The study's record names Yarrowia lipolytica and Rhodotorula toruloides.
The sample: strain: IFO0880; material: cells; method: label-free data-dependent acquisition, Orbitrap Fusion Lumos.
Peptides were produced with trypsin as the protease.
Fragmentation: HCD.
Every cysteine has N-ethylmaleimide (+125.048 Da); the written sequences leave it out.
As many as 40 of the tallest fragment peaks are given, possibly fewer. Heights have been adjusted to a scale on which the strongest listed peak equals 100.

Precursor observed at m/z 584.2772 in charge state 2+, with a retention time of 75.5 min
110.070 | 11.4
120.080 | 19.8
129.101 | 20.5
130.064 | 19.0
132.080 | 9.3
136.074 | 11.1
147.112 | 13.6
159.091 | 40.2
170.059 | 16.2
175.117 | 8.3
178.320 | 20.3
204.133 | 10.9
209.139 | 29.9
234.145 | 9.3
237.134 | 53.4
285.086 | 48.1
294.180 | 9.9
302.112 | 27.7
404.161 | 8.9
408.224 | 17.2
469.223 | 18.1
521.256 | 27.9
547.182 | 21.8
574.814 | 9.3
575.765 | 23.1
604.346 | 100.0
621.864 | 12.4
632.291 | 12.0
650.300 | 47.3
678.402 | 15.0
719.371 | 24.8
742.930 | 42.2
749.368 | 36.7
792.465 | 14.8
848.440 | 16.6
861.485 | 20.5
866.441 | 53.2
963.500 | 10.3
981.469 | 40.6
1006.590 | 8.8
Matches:
  WDFDPVNFK: almost certain
Mods: none
Monoisotopic mass: 1166.5397 Da
Error: +0.2 ppm
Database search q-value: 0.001
Order not fixed by the main ion series: P5-V6
Peak assignments:
Imm-F	120.080
y1-H2O+	129.101
y1+	147.112
Imm-W	159.091
y2+	294.180
b2+	302.112
y3+	408.224
prec-NH3++	575.765
y5+	604.346
y6+	719.371
y7-H2O+	848.440
y7+	866.441
y8+	981.469